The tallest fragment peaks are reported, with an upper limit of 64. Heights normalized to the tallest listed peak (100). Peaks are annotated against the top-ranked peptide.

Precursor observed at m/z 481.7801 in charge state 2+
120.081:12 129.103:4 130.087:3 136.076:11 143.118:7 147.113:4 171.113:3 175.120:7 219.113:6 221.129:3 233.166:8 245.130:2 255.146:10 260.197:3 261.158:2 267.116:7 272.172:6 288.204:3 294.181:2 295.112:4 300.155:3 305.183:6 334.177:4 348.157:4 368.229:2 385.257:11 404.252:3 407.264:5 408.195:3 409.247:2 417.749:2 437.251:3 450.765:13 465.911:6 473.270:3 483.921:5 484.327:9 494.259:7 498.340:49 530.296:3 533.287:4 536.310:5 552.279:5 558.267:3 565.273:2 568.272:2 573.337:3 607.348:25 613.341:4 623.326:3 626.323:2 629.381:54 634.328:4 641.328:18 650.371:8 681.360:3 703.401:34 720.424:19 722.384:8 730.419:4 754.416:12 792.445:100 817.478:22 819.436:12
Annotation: 175.120 is y1 +R; 272.172 is y2 +P; 385.257 is y3 +L; 498.340 is y4 +I; 629.381 is y5 +M; 792.445 is y6 +Y; 171.113 is b2 +AV; 334.177 is b3 +Y; 255.146 is y2-NH3; 368.229 is y3-NH3; 143.118 is a2; 473.270 is p-NH3^2+; 245.130 is int MI; 267.116 is int YM-CO; 295.112 is int YM; 408.195 is int YMI; 136.076 is imm. Y
Peptide candidates: {"AVYMILPR": 0.99}
Mods: none
Formula: C45H75N11O10S
Intensity explained: 47%
Bond coverage: 6 of 7
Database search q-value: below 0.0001
Residues the ladder does not order: A1-V2

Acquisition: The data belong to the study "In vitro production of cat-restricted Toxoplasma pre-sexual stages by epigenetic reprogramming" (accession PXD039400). Species in the dataset: Homo sapiens and Toxoplasma gondii RH. Experimental condition: strain: RH AP2XII-1 mAID / AP2XI-2 mAID; material: infected human foreskin fibroblast cells; genotype: AP2XII-1 and AP2XI-2 conditional double knockdown (auxin-inducible degron); treatment: indole-3-acetic acid (AP2 depletion); time: 48 h; medium: DMEM with 10% fetal bovine serum. Proteins were digested with trypsin. Mass spectrometer: Q Exactive HF.